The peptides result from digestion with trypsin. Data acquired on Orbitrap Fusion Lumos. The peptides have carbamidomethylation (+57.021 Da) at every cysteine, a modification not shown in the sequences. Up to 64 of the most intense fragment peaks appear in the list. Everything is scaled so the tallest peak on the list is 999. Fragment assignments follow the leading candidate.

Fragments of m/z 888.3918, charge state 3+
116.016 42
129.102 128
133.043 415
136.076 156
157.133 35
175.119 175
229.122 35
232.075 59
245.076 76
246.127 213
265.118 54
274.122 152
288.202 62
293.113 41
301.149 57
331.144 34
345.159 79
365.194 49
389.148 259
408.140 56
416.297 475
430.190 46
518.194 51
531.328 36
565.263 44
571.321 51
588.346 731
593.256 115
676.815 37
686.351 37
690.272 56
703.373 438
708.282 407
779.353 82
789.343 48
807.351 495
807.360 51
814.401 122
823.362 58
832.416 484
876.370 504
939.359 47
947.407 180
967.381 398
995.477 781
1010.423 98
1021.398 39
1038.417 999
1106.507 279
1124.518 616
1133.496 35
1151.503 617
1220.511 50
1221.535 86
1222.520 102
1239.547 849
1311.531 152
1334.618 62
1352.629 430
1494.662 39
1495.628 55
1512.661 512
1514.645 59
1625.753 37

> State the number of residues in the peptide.
A total of 22 residues.

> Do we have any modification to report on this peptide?
None to report.

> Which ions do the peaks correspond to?
133.043 Imm-C(cam); 136.076 Imm-Y; 175.119 y1; 232.075 internal CA; 245.076 internal DE; 246.127 internal IC-CO; 265.118 internal EY-CO; 274.122 internal IC; 288.202 y2; 293.113 internal EY; 301.149 b3; 331.144 internal VCA; 345.159 internal CAI; 389.148 internal CLD; 408.140 internal DEY; 416.297 y3; 430.190 b4; 518.194 internal CLDE; 531.328 y4; 565.263 a5; 571.321 y5-NH3; 588.346 y5; 593.256 b5; 676.815 y11++; 686.351 y6-NH3; 690.272 b6-H2O; 703.373 y6; 708.282 b6; 779.353 a7; 789.343 b7-H2O; 807.351 b7; 814.401 y7-H2O; 832.416 y7; 967.381 b8; 995.477 y8; 1010.423 a9; 1021.398 b9-NH3; 1038.417 b9; 1106.507 y9-H2O; 1124.518 y9; 1133.496 b10-H2O; 1151.503 b10; 1221.535 y10-H2O; 1222.520 y10-NH3; 1239.547 y10; 1311.531 b11; 1334.618 y11-H2O; 1352.629 y11; 1494.662 y12-H2O; 1495.628 y12-NH3; 1512.661 y12; 1625.753 y13

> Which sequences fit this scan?
KGDEYDVCAICLDEYEDGDKLR
How sure: 0.99
Alternatives: none close

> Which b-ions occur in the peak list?
b3, b4, b5, b6, b7, b8, b9, b10 and b11.

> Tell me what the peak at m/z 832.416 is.
The peak at m/z 832.416 is y7: the last 7 residues (EDGDKLR), charge 1+.